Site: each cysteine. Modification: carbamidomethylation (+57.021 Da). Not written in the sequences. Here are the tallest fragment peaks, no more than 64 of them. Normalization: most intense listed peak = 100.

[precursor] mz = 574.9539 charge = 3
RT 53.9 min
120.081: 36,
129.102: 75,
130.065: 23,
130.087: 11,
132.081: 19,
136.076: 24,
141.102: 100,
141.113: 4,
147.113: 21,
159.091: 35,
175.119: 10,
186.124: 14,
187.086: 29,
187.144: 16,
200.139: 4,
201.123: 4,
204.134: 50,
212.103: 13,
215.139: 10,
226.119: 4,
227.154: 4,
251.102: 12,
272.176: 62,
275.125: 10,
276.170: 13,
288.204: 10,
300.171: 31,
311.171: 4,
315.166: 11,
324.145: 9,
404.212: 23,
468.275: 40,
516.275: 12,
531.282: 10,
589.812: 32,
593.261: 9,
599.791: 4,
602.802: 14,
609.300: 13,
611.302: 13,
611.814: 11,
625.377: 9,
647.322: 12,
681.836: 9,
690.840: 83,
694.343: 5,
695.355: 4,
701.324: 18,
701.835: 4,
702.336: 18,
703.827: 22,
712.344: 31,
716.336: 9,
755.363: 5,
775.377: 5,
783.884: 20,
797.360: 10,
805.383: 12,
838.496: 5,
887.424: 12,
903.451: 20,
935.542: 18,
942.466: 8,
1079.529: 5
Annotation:
- y1, 147.113
- y2, 204.134
- y4, 404.212
- y8, 903.451
- y9^2+, 516.275
- y10^2+, 589.812
- y11^2+, 647.322
- y12^2+, 690.840
- y13^2+, 783.884
- y1-17, 130.087
- y2-18, 186.124
- y3-18, 315.166
- y12-18^2+, 681.836
- y13-17^2+, 775.377
- a1, 129.102
- Imm-F, 120.081
- Imm-W, 159.091
Plausible peptides:
- [Carbamyl]-LWSDFKDQQKAEGK	secure, 99%
Molecular formula: C76H115N21O25 | Share of listed intensity explained: 39% | Backbone bonds with an ion: 9 of 13 | From protein: Probable ATP-dependent RNA helicase DDX46 (DDX46, Q7L014) | Residues the ladder does not order: D7-K10, A11-E12

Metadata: The sample comes from Homo sapiens. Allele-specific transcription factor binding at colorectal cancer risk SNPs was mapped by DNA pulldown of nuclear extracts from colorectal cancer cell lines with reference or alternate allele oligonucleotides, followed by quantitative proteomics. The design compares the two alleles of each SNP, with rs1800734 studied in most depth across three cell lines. Experimental condition: strain: LoVo. Protease for the digest: trypsin. Tandem mass spectra were obtained by HCD.